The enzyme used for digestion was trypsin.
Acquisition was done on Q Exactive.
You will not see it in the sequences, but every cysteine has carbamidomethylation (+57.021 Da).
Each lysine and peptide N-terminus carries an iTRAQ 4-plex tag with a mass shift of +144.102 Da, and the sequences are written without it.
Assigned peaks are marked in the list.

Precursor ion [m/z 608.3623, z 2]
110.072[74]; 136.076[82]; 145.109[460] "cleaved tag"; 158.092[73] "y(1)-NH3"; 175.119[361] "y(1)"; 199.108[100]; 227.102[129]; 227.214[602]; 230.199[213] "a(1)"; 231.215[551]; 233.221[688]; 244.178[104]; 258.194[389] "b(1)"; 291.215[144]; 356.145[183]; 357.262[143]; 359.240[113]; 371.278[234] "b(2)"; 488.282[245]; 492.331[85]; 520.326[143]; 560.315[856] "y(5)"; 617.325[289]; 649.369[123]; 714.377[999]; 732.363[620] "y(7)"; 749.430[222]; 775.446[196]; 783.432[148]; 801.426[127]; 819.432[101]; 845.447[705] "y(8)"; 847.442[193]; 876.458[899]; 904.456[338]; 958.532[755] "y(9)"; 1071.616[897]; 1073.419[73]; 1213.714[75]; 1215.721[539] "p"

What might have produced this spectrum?
LIIGN[Deamidated]GNTIR, 98%

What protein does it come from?
Acyl-[acyl-carrier-protein]--UDP-N-acetylglucosamine O-acyltransferase (lpxA, Q5F5W3), residues 80 to 89.

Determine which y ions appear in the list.
y1, y5, y7, y8 and y9.